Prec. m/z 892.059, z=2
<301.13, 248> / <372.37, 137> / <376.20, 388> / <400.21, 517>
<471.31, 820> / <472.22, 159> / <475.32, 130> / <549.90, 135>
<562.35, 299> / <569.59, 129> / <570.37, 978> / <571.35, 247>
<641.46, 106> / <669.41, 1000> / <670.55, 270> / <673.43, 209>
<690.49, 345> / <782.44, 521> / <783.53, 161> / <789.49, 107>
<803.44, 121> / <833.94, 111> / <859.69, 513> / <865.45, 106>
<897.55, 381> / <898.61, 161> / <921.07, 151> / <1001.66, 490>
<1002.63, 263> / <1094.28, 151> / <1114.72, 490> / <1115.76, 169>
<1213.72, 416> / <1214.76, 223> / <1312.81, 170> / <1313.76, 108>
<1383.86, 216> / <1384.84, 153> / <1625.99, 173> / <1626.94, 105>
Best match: [TMT6plex]-AVAVVIDPVQSVK[TMT6plex] 0.99
Formula: C76[13C]8H145N17[15N]2O22
Share of listed intensity explained: 85%
Bonds covered: 12 of 12
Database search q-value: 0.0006
Order not shown by the fragments: none
Fragment matches: 669.41 [b5]; 570.37 [b4]; 471.31 [b3]; 782.44 [b6]; 400.21 [b2]; 1114.72 [y8]; 1001.66 [y7]; 1213.72 [y9]; 376.20 [y1]; 897.55 [b7]; 690.49 [y4]; 562.35 [y3]; 670.55 [b5 iso1]; 1002.63 [y7 iso1]; 301.13 [b1]; 571.35 [b4 iso1]; 1214.76 [y9 iso1]; 1383.86 [y11]; 673.43 [y4-17]; 1312.81 [y10]; 1115.76 [y8 iso1]; 783.53 [b6 iso1]; 898.61 [b7 iso1]; 472.22 [b3 iso1]; 1384.84 [y11 iso1]; 372.37 [a2]; 475.32 [y2]; 1313.76 [y10 iso1]; 789.49 [y5]; 641.46 [a5]

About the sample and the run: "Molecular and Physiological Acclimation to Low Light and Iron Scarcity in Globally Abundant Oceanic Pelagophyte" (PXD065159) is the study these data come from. The sample is from Pelagomonas calceolata. The study examines how the marine pelagophyte Pelagomonas calceolata acclimates to combined iron and light limitation. Cultures grown at high or low light and iron replete, deplete, or iron-resupplied were sampled at day and night for TMT-labelled proteomics, pooled into five TMT 10-plex sets with internal reference channels and fractionated by high-pH chromatography. Experimental condition: strain: CCMP1756; material: cells; medium: Aquil synthetic seawater; mixed conditions: iron replete, deplete and resupply at high and low light, day and night, plus pooled reference; fraction: 4. The proteins were cleaved with trypsin. MS/MS on LTQ Orbitrap Velos, fragmentation by CID. Fragment m/z values are accurate only to about 0.5.